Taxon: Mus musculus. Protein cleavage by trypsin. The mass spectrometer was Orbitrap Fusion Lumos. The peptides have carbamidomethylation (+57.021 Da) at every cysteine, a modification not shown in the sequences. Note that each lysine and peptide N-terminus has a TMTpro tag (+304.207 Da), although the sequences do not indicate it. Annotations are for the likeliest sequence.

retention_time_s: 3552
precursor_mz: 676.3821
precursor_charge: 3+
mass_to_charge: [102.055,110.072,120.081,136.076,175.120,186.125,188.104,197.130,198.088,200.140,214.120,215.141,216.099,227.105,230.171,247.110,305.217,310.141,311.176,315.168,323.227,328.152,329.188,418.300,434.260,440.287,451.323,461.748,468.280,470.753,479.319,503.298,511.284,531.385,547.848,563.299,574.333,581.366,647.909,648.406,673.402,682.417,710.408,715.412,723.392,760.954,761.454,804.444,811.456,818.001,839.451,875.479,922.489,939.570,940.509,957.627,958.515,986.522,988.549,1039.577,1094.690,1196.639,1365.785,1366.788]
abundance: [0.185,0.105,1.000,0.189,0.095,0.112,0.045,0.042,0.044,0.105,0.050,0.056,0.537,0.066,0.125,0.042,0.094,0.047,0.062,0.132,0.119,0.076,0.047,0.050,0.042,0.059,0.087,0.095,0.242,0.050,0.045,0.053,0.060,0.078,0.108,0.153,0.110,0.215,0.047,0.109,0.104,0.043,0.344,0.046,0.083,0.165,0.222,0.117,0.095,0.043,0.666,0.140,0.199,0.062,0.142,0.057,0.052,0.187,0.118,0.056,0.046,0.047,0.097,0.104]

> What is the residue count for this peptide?
It contains 15 residues.

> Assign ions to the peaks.
839.451 = b4+, 922.489 = b5-H2O+, 136.076 = imm Y, 102.055 = imm E, 563.299 = b2+, 940.509 = b5+, 875.479 = y8+, 804.444 = y7+, 574.333 = y5+, 673.402 = y6+, 175.120 = y1+, 811.456 = a4+, 305.217 = tag ion, 1039.577 = b6+, 503.298 = y4+, 434.260 = b1+

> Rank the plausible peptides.
  EELYTVLAMVAVTQR (0.99)

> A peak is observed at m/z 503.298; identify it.
Peak m/z 503.298 -> y4+: the last 4 residues (VTQR), charge 1+.

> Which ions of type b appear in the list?
b1, b2, b4, b5 and b6.